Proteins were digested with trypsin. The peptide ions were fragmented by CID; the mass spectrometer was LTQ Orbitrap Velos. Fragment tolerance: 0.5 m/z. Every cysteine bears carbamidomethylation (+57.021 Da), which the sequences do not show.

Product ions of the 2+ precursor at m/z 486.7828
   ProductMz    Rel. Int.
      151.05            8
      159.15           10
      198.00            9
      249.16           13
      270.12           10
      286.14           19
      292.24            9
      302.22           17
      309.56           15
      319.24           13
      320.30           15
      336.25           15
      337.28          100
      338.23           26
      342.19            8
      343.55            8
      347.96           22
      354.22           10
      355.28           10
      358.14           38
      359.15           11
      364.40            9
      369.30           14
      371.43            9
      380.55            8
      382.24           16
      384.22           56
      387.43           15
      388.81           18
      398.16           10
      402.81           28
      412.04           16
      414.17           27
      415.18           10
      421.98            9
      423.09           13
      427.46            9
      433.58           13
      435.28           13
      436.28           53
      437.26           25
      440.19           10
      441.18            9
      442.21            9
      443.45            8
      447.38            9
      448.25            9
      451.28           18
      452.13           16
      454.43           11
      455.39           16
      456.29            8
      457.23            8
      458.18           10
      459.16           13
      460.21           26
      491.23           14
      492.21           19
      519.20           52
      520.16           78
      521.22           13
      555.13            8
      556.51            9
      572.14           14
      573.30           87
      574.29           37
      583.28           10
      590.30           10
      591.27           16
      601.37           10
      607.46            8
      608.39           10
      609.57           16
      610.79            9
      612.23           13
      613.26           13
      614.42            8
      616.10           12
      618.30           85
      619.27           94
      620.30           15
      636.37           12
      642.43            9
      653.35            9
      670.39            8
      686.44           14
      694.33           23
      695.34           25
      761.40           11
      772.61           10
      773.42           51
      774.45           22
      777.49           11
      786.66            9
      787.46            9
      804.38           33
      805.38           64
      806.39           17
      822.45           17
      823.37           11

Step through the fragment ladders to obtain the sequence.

The uncharged mass of the precursor at m/z 486.7828 (2+) is 971.551 Da.

y ladder (C-terminus first), start = water + proton (19.018):
y 151.05: +132.03 = a gap, left open
y 337.28: +186.23 = W
y 436.28: +99.00 = V
y 573.30: +137.02 = H
y 686.44: +113.14 = L/I
y 773.42: +86.98 = S
Gap from the last y ion to MH+: 199.14 = maybe A + K/Q; order not shown

b ladder, starting at 1.007 for a proton, read from the N-terminus:
b 636.37: +635.36 = a gap, left open
b 822.45: +186.08 = W
End of the b ladder to MH+ - H2O: 132.10 = a gap, left open

The steps fix [199.14]SLHVW[132.03], where a mass stands for residues that they leave open. Leu and Ile weigh the same, so both are written L.

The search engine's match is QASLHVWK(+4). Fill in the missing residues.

The gap of 199.14 is QA, calculated 199.096.
The gap of 132.03 is K(+4), calculated 132.120.
Whole peptide: calculated 971.549 Da, measured 971.551.

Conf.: 99%
Interpreted peaks: 337.28 (y2); 573.30 (y4); 618.30 (b6-H2O); 436.28 (y3); 519.20 (b5-H2O); 773.42 (y6); 574.29 (y4 iso1); 804.38 (b7-H2O); 774.45 (y6 iso1); 822.45 (b7); 686.44 (y5); 636.37 (b6); 823.37 (b7 iso1); 159.15 (immonium W); 270.12 (b3-NH3); 343.55 (y5++); 151.05 (y1)